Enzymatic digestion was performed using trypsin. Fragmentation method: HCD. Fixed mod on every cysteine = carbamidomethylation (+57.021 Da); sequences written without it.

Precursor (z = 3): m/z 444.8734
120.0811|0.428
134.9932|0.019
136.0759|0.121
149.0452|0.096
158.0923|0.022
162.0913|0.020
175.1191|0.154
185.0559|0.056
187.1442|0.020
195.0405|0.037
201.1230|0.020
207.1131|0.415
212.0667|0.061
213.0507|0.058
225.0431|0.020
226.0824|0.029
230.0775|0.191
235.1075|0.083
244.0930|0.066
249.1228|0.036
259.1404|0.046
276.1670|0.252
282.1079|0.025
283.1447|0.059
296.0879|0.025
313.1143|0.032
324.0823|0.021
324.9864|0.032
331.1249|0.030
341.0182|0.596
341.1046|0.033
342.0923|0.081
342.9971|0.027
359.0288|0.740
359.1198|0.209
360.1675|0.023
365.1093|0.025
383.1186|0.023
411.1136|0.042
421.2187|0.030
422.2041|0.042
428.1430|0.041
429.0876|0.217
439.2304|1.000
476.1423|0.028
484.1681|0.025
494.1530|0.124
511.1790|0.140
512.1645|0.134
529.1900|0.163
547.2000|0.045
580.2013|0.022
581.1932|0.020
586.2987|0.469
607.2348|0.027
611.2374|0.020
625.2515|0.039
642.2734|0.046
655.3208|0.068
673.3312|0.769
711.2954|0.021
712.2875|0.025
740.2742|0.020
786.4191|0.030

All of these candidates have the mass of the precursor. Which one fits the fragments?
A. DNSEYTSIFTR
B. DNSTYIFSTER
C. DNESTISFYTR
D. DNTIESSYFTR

Option C, DNESTISFYTR. b and y ion matches: 3 for A, 2 for B, 9 for C and 6 for D.

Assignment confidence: confident, 99%
Assigned peaks:
120.0811: Imm-F
136.0759: Imm-Y
158.0923: y1-NH3
175.1191: y1
201.1230: int. IS
207.1131: int. SF-CO
212.0667: b2-H2O
213.0507: b2-NH3
226.0824: int. NE-H2O
230.0775: b2
235.1075: int. SF
244.0930: int. NE
259.1404: y2-NH3
276.1670: y2
331.1249: a3
342.0923: b3-NH3
359.1198: b3
421.2187: y3-H2O
422.2041: y3-NH3
428.1430: b4-H2O
439.2304: y3
529.1900: b5-H2O
547.2000: b5
586.2987: y4
642.2734: b6-H2O
655.3208: y5-H2O
673.3312: y5
786.4191: y6